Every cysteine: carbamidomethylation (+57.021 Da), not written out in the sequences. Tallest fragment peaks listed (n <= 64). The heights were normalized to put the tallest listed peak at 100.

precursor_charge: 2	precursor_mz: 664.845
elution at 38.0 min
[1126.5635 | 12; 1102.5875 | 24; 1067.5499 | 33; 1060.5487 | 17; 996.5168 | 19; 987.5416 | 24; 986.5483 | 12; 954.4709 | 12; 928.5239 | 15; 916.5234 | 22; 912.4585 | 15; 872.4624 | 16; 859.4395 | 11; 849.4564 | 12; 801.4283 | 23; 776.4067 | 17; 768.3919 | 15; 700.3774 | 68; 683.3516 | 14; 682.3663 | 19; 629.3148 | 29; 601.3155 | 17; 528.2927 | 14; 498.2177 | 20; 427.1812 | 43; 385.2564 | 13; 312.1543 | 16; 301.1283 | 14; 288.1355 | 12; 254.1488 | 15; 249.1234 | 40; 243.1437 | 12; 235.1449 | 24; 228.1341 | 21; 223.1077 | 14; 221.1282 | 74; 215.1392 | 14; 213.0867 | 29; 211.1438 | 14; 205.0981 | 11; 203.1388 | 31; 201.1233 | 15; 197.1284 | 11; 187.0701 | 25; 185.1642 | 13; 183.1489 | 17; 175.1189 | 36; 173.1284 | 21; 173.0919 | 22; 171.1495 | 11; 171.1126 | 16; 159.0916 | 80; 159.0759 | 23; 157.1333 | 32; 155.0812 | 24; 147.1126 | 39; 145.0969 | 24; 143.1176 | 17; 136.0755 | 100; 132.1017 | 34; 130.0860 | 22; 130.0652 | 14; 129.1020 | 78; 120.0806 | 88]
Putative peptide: ATWNKVPDVDAI
ID confidence: 0.99
Could also be: n/a
Mods: none; Elemental formula: C60H93N15O19; Monoisotopic mass: 1327.6772 Da; Cleavages seen: 6 of 11; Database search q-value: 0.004; Cleavage: one end was not made by the enzyme; Stretches of unproven order: A1-T2, W3-K5, P7-D8, V9-D10
Ion assignments:
* 132.1017 = y1
* 145.0969 = a2
* 155.0812 = b2-H2O
* 159.0916 = imm W
* 173.0919 = b2
* 203.1388 = y2
* 312.1543 = int. VPD
* 427.1812 = int. PDVD
* 498.2177 = int. PDVDA
* 528.2927 = int. WNKV
* 601.3155 = b5
* 629.3148 = y6
* 682.3663 = b6-H2O
* 683.3516 = b6-NH3
* 700.3774 = b6
* 912.4585 = b8
* 1126.5635 = b10

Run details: The proteins were cleaved with trypsin. The fragmentation method was HCD, and the measurements were made on Q Exactive HF.